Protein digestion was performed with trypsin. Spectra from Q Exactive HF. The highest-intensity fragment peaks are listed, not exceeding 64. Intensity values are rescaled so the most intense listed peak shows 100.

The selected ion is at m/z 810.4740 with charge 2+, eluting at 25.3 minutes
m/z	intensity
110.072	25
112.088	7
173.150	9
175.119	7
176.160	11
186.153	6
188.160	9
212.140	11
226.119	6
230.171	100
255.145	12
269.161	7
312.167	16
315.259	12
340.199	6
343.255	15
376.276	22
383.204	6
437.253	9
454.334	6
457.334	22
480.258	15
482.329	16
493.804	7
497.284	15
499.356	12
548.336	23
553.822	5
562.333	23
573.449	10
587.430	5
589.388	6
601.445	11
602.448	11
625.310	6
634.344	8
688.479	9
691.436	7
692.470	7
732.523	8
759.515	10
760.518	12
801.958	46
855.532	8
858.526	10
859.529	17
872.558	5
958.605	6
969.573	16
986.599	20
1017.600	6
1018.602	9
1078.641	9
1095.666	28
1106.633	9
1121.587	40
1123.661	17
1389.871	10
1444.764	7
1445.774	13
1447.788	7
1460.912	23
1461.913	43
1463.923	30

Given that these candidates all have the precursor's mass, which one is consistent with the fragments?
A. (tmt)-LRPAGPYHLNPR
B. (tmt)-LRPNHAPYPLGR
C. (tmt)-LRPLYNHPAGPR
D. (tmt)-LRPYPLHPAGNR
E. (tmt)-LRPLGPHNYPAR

C ((tmt)-LRPLYNHPAGPR). Matches (b and y ions) = 4 for A, 4 for B, 11 for C, 4 for D and 4 for E.

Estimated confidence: very strong
Peaks accounted for: 175.119 -> y1; 497.284 -> y5; 634.344 -> y6; 1121.587 -> y10; 343.255 -> b1; 499.356 -> b2; 872.558 -> b5; 986.599 -> b6; 493.804 -> b6^2+; 1123.661 -> b7; 562.333 -> b7^2+; 255.145 -> y2-NH3; 312.167 -> y3-NH3; 383.204 -> y4-NH3; 480.258 -> y5-NH3; 482.329 -> b2-NH3; 692.470 -> b4-NH3; 855.532 -> b5-NH3; 969.573 -> b6-NH3; 1106.633 -> b7-NH3; 553.822 -> b7-NH3^2+; 315.259 -> a1; 958.605 -> a6; 1095.666 -> a7; 801.958 -> parent-NH3^2+; 226.119 -> int. PAG; 625.310 -> int. PLYNH; 110.072 -> immonium H; 112.088 -> immonium R-NH3; 230.171 -> whole tag